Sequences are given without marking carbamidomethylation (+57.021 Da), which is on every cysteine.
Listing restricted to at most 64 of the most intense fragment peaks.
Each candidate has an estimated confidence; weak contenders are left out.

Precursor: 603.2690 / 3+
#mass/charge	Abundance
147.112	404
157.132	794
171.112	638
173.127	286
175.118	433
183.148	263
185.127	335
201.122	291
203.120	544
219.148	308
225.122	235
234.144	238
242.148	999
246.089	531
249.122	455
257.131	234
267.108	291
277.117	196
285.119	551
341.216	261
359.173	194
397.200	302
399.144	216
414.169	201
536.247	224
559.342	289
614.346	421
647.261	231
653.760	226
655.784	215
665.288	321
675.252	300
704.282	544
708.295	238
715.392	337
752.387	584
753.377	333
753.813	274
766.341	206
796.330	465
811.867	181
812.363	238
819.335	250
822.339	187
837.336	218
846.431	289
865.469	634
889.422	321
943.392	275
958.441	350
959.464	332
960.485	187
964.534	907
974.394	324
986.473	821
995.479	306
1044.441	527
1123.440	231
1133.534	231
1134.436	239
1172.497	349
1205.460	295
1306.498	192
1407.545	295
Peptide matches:
- FECTHFPSYLEYSK - 0.90
Calculated monoisotopic mass: 1806.7923 Da
Mass error: -4.0 ppm
Share of listed intensity explained: 16%
Protein: Catechol O-methyltransferase (COMT, A0A6J2BGK7)
Location: 238-251
Observed mass: 1806.785 Da
Order taken from the database: F1-E2, C3-H5, S8-E11
Annotated peaks: 147.112 -> y1 | 234.144 -> y2 | 397.200 -> y3 | 889.422 -> y7 | 986.473 -> y8 | 1133.534 -> y9 | 766.341 -> y12²⁺ | 277.117 -> b2 | 675.252 -> b5 | 822.339 -> b13-H2O²⁺ | 249.122 -> a2

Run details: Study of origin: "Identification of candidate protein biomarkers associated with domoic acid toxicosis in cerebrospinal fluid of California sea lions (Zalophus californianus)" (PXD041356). organism=Zalophus californianus. Sample details: material: cerebrospinal fluid; setting: stranded animals in rehabilitation, collected post-mortem. Peptides were produced with trypsin as the protease. The instrument in this experiment was Orbitrap Fusion Lumos.